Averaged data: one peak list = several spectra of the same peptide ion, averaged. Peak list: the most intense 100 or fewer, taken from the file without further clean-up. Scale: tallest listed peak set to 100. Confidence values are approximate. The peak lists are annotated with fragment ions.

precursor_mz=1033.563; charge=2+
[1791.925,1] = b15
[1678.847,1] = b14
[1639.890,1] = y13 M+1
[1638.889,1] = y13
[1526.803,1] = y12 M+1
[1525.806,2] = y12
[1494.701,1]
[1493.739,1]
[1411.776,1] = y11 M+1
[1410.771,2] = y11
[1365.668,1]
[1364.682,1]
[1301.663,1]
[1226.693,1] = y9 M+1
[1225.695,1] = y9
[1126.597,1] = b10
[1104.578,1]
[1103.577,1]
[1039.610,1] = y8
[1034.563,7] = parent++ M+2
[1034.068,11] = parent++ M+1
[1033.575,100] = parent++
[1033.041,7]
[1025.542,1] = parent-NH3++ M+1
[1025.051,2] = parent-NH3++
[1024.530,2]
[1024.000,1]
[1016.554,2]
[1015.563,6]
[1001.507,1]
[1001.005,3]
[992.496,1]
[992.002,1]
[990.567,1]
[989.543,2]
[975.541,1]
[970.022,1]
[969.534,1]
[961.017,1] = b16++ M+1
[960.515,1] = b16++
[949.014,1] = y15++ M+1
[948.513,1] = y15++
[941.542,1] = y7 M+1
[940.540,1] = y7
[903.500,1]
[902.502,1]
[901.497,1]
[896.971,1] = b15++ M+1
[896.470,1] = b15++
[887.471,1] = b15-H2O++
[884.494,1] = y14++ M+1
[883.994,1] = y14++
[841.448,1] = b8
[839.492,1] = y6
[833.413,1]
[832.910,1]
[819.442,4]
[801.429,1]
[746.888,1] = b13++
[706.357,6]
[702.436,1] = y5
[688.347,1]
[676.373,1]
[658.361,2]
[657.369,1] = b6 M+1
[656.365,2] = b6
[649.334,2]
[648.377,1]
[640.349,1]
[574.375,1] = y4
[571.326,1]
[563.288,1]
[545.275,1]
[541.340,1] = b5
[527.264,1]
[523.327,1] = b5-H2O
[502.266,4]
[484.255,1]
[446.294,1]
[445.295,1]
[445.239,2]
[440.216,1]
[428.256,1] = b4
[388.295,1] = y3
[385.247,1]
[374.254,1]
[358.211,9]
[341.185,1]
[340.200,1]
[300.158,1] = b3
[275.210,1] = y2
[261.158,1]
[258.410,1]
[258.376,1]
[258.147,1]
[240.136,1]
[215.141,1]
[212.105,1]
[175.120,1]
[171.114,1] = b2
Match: VAEKIDGQWVTHQWLKK (99%)
Mods: none; Calculated monoisotopic mass: 2065.1109 Da; Share of listed intensity explained: 64%; Protein's organism: Escherichia coli

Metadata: The biological source of the sample is Escherichia coli. Fragmentation type: HCD.